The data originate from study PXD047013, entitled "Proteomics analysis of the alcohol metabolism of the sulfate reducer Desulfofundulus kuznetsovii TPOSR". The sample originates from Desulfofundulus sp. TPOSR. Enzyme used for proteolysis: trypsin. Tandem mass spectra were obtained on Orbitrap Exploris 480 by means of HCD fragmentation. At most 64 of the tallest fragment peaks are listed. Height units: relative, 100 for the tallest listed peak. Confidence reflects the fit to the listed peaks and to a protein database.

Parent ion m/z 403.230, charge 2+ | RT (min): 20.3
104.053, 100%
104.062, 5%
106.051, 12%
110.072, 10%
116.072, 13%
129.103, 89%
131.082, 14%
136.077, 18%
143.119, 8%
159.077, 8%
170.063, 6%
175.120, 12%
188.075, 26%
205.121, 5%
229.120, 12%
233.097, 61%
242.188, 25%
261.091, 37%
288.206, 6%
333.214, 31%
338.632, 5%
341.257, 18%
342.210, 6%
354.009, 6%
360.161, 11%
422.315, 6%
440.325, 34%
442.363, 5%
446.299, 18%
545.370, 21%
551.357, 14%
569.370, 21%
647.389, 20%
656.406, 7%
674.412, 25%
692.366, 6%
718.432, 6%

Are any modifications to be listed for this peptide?
Negative.

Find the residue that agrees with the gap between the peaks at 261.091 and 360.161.
The residue mass of valine (V) is 99.068, which matches the gap of 99.070.

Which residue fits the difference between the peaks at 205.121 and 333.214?
Subtraction gives 128.093, which matches the residue mass of lysine (K) (128.095).

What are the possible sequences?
{"MEVLKVS": "99%"}

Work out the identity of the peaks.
{"104.053": "immonium M", "106.051": "y1+", "205.121": "y2+", "229.120": "int. EV", "233.097": "a2+", "242.188": "int. LK", "261.091": "b2+", "333.214": "y3+", "341.257": "int. VLK", "360.161": "b3+", "440.325": "int. VLKV", "446.299": "y4+", "545.370": "y5+", "656.406": "y6-H2O+", "674.412": "y6+"}

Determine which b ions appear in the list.
b2 and b3.

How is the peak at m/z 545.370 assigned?
That's y5+ at m/z 545.370, in other words the last 5 residues (VLKVS), charge 1+.